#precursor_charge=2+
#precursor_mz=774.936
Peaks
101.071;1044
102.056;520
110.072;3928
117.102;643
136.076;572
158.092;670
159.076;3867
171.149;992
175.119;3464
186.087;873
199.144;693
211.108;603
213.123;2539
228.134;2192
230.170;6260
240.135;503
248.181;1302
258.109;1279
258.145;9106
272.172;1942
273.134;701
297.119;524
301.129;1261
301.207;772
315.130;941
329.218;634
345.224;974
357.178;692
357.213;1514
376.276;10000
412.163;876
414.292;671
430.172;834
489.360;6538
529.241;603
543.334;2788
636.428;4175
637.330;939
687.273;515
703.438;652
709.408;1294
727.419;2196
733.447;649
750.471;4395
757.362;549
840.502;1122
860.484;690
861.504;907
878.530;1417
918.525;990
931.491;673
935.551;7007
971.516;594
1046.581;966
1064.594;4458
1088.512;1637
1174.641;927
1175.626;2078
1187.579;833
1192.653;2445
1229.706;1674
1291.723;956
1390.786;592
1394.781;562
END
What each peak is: y_1 at 376.276; y_2 at 489.360; y_3 at 636.428; y_4 at 750.471; y_5 at 878.530; y_6 at 935.551; y_7 at 1064.594; y_8 at 1192.653; y_9 at 1291.723; y_10 at 1390.786; b_2 at 159.076; b_3 at 258.145; b_4 at 357.213; y_4-NH3 at 733.447; y_5-NH3 at 861.504; y_6-NH3 at 918.525; y_7-H2O at 1046.581; y_8-H2O at 1174.641; y_8-NH3 at 1175.626; b_3-H2O at 240.135; a_4 at 329.218; int(GQ-CO) at 158.092; int(VV-CO) at 171.149; int(GQ) at 186.087; int(VV) at 199.144; int(VQ) at 228.134; int(QE) at 258.109; int(QEG-H2O) at 297.119; int(QEG) at 315.130; int(VQE) at 357.178; imm Q at 101.071; imm E at 102.056; intact tag at 230.170
Top candidate: SAVVQEGQNFLK(tmt) (0.99)
Molecular formula: C66[13C]4H114N17[15N]O21; Monoisotopic mass: 1547.8510 Da; Explained intensity: 68%; Precursor neutral mass: 1547.857 Da; Order not shown by the fragments: S1-A2

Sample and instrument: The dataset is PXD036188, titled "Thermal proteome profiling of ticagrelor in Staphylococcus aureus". Organism of origin: Staphylococcus aureus. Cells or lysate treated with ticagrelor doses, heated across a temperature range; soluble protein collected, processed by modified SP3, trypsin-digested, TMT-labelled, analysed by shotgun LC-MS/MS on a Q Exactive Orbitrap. Conditions of this sample: tmt mix: ticagrelor doses and temperatures (2D thermal proteome profiling). Enzyme: trypsin. Instrument | Q Exactive.